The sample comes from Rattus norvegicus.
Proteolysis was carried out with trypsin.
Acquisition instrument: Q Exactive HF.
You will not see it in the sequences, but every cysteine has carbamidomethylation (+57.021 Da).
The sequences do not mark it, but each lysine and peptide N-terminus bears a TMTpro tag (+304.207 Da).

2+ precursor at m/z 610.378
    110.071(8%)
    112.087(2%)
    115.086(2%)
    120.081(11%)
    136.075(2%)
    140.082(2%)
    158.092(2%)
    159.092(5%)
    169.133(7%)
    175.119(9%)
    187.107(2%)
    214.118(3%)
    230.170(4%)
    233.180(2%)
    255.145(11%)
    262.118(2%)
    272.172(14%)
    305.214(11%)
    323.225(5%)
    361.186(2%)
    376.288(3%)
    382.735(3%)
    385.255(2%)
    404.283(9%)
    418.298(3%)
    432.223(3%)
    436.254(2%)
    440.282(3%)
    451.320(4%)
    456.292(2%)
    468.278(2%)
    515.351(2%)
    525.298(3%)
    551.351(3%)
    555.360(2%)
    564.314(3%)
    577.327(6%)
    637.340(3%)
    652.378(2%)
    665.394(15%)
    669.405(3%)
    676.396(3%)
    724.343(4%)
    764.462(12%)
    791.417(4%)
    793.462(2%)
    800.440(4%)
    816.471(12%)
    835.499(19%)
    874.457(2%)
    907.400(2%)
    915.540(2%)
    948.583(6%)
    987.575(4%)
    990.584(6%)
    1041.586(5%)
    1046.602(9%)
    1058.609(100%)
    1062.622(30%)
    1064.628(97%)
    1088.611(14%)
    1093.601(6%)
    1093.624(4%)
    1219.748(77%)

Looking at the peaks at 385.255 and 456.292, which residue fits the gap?
With a residue mass of 71.037, alanine (A) matches the gap of 71.037.

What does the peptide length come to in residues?
It contains 8 residues.

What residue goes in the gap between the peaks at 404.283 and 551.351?
The residue mass of phenylalanine (F) is 147.068, which matches the gap of 147.068.

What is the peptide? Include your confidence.
VFNVAIPR
ID confidence: 99%

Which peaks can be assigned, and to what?
112.087 Imm-R-NH3; 120.081 Imm-F; 158.092 y(1)-NH3; 175.119 y(1); 255.145 y(2)-NH3; 272.172 y(2); 305.214 tag ion; 361.186 internal FNV; 376.288 a(1); 385.255 y(3); 404.283 b(1); 432.223 internal FNVA; 456.292 y(4); 551.351 b(2); 555.360 y(5); 652.378 y(6)-NH3; 665.394 b(3); 669.405 y(6); 764.462 b(4); 816.471 y(7); 835.499 b(5); 948.583 b(6); 1219.748 precursor

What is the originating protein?
F-box only protein 3 (Fbxo3, D4ABP9), residues 391 to 398.

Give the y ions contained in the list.
y1, y2, y3, y4, y5, y6 and y7.

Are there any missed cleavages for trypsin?
There are none.

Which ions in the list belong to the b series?
b1, b2, b3, b4, b5 and b6.